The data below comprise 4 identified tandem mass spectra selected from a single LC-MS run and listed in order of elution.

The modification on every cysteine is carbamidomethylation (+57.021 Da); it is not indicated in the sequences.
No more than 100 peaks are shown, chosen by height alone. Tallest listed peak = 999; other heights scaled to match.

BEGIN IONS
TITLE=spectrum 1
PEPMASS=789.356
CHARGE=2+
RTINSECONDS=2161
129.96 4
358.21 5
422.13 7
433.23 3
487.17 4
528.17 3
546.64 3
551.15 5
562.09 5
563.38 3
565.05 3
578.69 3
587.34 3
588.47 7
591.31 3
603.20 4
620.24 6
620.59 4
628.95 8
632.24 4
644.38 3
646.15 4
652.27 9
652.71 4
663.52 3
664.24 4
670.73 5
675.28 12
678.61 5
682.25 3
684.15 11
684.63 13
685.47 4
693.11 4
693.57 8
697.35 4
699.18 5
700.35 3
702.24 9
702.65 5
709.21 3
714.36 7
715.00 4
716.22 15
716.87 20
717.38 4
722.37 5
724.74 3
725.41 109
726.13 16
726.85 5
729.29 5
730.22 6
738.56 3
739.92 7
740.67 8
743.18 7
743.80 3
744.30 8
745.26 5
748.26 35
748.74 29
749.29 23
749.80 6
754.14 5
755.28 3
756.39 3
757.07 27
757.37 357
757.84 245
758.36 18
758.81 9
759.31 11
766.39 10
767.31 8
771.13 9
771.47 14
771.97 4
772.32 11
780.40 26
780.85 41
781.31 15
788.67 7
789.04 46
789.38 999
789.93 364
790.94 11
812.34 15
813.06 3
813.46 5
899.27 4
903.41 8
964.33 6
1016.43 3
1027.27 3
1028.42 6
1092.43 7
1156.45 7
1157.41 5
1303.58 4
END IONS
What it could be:
- RM[Oxidation]EELHSQEM[Oxidation]QK (prob. 0.90)
Cleavages seen: 3 of 11 | Protein's organism: Mus musculus
Assignments: y3 at 422.13 | b5 at 675.28 | y6-18 at 748.26 | y6 at 766.39 | precursor-18^2+ at 780.40 | b6 at 812.34 | y7 at 903.41

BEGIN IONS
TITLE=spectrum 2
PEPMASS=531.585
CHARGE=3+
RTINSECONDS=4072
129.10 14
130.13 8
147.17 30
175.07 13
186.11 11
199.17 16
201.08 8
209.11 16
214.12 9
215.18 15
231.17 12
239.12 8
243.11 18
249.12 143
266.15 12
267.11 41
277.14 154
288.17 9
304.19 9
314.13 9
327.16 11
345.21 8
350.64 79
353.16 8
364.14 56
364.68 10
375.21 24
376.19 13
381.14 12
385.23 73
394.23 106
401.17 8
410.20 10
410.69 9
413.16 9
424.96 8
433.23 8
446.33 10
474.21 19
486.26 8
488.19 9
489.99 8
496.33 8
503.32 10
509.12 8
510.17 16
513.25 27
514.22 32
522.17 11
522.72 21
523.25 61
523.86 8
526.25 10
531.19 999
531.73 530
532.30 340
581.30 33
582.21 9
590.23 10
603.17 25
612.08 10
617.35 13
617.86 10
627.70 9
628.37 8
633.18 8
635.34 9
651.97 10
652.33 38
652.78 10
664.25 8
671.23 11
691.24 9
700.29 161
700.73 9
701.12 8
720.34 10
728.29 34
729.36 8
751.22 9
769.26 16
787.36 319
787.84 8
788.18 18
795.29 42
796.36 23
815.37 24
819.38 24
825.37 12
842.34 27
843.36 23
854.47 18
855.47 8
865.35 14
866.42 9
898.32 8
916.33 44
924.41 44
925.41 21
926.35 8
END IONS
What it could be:
- M[Oxidation]TVIIPGMNSDNER (prob. 0.85)
Cleavages seen: 5 of 13 | Protein's organism: Mus musculus
Assignments: y1 at 175.07 | b2 at 249.12 | y4^2+ at 267.11 | y2 at 304.19 | b7 at 728.29 | b7 M+1 at 729.36 | y7 at 865.35 | y7 M+1 at 866.42

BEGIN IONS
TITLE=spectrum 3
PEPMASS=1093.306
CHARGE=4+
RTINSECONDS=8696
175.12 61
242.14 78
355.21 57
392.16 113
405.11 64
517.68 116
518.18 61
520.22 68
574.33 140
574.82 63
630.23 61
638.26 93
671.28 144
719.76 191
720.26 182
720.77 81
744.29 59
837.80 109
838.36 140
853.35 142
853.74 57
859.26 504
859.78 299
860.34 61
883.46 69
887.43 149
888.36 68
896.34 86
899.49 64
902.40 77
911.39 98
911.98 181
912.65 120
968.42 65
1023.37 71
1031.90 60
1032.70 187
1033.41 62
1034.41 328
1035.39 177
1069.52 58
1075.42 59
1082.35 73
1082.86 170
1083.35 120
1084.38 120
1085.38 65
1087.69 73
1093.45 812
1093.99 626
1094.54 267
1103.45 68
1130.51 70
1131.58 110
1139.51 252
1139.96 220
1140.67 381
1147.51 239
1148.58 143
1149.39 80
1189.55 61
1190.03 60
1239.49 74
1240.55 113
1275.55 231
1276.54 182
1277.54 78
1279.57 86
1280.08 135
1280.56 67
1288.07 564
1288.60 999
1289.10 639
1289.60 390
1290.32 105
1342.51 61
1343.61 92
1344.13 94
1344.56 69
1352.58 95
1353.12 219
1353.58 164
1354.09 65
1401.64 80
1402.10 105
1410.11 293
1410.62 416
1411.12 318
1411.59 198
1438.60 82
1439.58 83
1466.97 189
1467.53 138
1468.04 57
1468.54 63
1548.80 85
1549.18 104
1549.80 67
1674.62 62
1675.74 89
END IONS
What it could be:
- LLQQM[Oxidation]EQFIQYLDEPTVNTQIFPHVTHGFLDTNPAIR (prob. 0.99)
Cleavages seen: 21 of 36 | Protein's organism: Mus musculus
Assignments: y1 at 175.12 | b3 at 355.21 | b5 at 630.23 | y6 at 671.28 | y15^2+ at 837.80 | y23^3+ at 859.26 | b7 at 887.43 | b7 M+1 at 888.36 | y8 at 899.49 | y16^2+ at 911.39 | y18^2+ at 1031.90 | b8 at 1034.41 | b8 M+1 at 1035.39 | y28^3+ at 1075.42 | y19^2+ at 1082.86 | y10 at 1103.45 | y20^2+ at 1139.51 | b9 at 1147.51 | b9 M+1 at 1148.58 | y22^2+ at 1239.49 | y11 at 1240.55 | b10 at 1275.55 | b10 M+1 at 1276.54 | y23^2+ at 1288.60 | y24-18^2+ at 1343.61 | y24^2+ at 1353.12 | y25^2+ at 1410.62 | b11 at 1438.60 | b11 M+1 at 1439.58 | y26^2+ at 1466.97 | y15 at 1674.62

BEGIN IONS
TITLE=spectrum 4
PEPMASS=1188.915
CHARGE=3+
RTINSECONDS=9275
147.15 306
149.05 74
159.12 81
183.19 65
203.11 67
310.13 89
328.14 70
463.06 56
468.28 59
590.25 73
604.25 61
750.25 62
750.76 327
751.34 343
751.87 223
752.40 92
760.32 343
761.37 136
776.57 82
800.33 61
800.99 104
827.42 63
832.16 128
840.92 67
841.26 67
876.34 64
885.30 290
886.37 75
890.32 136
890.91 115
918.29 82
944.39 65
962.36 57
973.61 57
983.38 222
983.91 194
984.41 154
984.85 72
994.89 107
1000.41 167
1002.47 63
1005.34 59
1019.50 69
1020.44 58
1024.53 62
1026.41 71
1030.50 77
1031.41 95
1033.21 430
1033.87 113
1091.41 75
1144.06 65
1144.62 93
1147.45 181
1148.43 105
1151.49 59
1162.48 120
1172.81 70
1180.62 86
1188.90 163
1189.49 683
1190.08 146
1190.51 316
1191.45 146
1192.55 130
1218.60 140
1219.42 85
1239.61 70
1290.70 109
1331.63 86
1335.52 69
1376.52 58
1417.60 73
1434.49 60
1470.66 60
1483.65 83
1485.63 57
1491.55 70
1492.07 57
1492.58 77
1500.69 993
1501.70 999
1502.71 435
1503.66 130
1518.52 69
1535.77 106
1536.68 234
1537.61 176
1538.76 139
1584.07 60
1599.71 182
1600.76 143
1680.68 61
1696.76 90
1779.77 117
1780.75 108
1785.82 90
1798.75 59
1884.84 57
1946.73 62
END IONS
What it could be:
- GQYRPSDLLCPETYVWVPIEQCLPSLDNSK (prob. 0.90)
Cleavages seen: 9 of 29 | Protein's organism: Mus musculus
Assignments: y1 at 147.15 | Imm-W at 159.12 | y4 at 463.06 | y13^2+ at 751.34 | y7 at 760.32 | y7 M+1 at 761.37 | y14^2+ at 800.33 | b14^2+ at 840.92 | b15^2+ at 890.32 | b16^2+ at 983.38 | a9 at 1002.47 | b9 at 1030.50 | b17^2+ at 1033.21 | a10 at 1162.48 | y11 at 1290.70 | y13-17 at 1483.65 | y13 at 1500.69 | y13 M+1 at 1501.70 | y14 at 1599.71 | y14 M+1 at 1600.76 | b14 at 1680.68 | b15 at 1779.77 | b15 M+1 at 1780.75 | y15 at 1785.82 | y16 at 1884.84

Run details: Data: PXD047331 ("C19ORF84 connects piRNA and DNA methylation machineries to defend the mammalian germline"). The origin of the sample is Mus musculus. Digestion was done with trypsin. MS2 spectra: HCD, acquired on Orbitrap Fusion Lumos. Low-resolution MS/MS; allow 0.5 m/z on fragment masses.